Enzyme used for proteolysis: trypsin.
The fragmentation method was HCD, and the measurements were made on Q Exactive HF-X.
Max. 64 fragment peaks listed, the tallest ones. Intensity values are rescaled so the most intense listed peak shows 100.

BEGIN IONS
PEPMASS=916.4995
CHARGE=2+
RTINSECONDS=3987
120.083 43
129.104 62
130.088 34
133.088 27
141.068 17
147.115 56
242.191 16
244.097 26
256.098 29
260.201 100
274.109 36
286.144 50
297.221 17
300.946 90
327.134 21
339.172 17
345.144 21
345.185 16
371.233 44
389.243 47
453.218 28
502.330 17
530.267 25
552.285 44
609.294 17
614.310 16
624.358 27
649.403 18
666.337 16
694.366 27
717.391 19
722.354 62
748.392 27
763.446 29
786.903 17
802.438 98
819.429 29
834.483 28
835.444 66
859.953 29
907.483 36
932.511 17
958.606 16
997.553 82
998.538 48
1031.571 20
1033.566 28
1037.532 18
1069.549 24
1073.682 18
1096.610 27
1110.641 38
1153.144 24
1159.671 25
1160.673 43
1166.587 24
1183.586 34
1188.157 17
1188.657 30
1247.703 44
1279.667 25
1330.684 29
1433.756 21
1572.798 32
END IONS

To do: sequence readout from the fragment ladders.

The precursor ion at m/z 916.4995 carries charge 2+, so its neutral mass is 1830.984 Da.

The y series is read from the C-terminus and starts from water plus a proton (19.018):
y1 147.115: +128.097 = K
y2 260.201: +113.086 = L/I
y3 389.243: +129.042 = E
y4 502.330: +113.087 = L/I
y5 649.403: +147.073 = F
y6 763.446: +114.043 = N
y7 834.483: +71.037 = A
y8 997.553: +163.070 = Y
y9 1110.641: +113.088 = L/I
y10 1247.703: +137.062 = H
y12 1433.756: +186.053 = tentatively A + D, or E + G, order unknown
From the final y ion to the full peptide (MH+): 398.24 = a stretch that the mass alone does not identify

b series | from N-terminus | start H+ (1.007):
b 286.144: +285.137 = tentatively E + R, or V + W, order unknown
b 722.354: +436.210 = a stretch that the mass alone does not identify
b 835.444: +113.090 = L/I
b 1069.549: +234.105 = tentatively A + Y, or F + S, or H + P, order unknown
b 1183.586: +114.037 = N
b 1572.798: +389.212 = a stretch that the mass alone does not identify
Final b -> MH+ less water: 241.18 = tentatively K + L/I, order unknown

Joining the ladders at b 286.144 and y 1433.756: 113.10 = L/I

Sequence with mass gaps: <gap 285.137>L<gap 186.053>HLYANFLELK. Read L as L or I.

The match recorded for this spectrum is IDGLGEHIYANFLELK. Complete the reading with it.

285.137 = IDG (calculated 285.132)
186.053 = GE (calculated 186.064)
Peptide mass: 1830.952 Da (calculated).

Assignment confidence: 99%
Fragment matches:
* 120.083 = F immonium
* 129.104 = y1-H2O
* 130.088 = y1-NH3
* 147.115 = y1
* 242.191 = y2-H2O
* 260.201 = y2
* 286.144 = b3
* 371.233 = y3-H2O
* 389.243 = y3
* 502.330 = y4
* 624.358 = y10²⁺
* 649.403 = y5
* 694.366 = a7
* 717.391 = y12²⁺
* 722.354 = b7
* 763.446 = y6
* 786.903 = b14²⁺
* 802.438 = y14²⁺
* 834.483 = y7
* 835.444 = b8
* 859.953 = y15²⁺
* 907.483 = p-H2O²⁺
* 997.553 = y8
* 1069.549 = b10
* 1110.641 = y9
* 1183.586 = b11
* 1247.703 = y10
* 1433.756 = y12
* 1572.798 = b14